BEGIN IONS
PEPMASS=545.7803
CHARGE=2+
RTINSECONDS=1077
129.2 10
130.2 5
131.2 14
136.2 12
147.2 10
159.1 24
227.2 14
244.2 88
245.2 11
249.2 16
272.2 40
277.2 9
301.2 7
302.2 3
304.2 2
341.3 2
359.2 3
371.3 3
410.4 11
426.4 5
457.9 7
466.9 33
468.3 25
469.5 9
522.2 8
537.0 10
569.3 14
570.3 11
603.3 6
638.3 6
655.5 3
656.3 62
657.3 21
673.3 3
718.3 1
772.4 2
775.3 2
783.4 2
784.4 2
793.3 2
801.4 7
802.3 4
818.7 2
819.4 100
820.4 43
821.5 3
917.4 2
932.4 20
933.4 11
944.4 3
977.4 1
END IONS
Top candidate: SAIYSTPSHK
Estimated confidence: secure
Could also be: -
Chemical formula: C48H75N13O16 | Error: +0.5 ppm | Matched intensity: 82% | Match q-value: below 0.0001 | Residues the ladder does not order: S1-A2, S8-H9
What each peak is: 129.2 is y1-H2O, 131.2 is a2, 136.2 is immonium Y, 147.2 is y1, 159.1 is b2, 244.2 is a3, 272.2 is b3, 371.3 is y3, 410.4 is y7²⁺, 457.9 is y8-H2O²⁺, 466.9 is y8²⁺, 468.3 is y4, 522.2 is b5, 537.0 is prec-H2O²⁺, 569.3 is y5, 638.3 is y6-H2O, 656.3 is y6, 657.3 is y6 13C, 801.4 is y7-H2O, 819.4 is y7, 820.4 is y7 13C, 932.4 is y8, 933.4 is y8 13C, 944.4 is b9

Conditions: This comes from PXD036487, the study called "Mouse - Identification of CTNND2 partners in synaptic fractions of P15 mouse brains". Taxon: Mus musculus. Sample details: strain: Swiss; material: brain synaptic membrane fraction; time: postnatal day 15. Protease used: trypsin. Recorded with HCD fragmentation (instrument: Orbitrap Fusion). The fragment scans are low resolution (about ±0.5 m/z).